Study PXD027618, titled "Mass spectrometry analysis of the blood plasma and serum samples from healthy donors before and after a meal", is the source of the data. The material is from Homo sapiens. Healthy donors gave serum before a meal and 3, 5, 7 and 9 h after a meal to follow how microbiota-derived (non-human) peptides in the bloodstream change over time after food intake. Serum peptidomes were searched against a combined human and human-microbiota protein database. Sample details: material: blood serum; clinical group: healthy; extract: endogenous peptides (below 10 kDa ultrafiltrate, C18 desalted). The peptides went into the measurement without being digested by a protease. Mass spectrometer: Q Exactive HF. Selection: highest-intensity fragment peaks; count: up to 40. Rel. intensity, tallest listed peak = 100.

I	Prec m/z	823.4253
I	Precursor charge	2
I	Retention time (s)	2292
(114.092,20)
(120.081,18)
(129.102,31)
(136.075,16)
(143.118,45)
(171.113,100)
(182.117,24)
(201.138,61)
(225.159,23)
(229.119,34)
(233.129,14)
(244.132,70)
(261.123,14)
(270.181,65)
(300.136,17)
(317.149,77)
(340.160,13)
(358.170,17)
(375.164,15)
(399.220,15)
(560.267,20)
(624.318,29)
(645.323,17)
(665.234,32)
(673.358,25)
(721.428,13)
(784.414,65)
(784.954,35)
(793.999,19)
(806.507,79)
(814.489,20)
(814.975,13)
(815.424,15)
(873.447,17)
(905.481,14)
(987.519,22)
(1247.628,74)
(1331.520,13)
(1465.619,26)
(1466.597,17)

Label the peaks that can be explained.
358.170 y3 +HTT, 560.267 y5 +TT, 673.358 y6 +L, 987.519 y9 +NSI, 1247.628 y11 +PY, 624.318 y11(2+), 171.113 b2 +AV, 270.181 b3 +V, 399.220 b4 +E, 340.160 y3-H2O, 143.118 a2, 375.164 PYN internal, 136.075 imm(Y)

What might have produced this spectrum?
AVVEPYNSILTTHTT, 99%

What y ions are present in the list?
y3, y5, y6, y9 and y11.

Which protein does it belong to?
Tubulin alpha-1A chain (TUBA1A, Q71U36), residues 180 to 194; the same sequence is also encoded elsewhere (other genes: 6).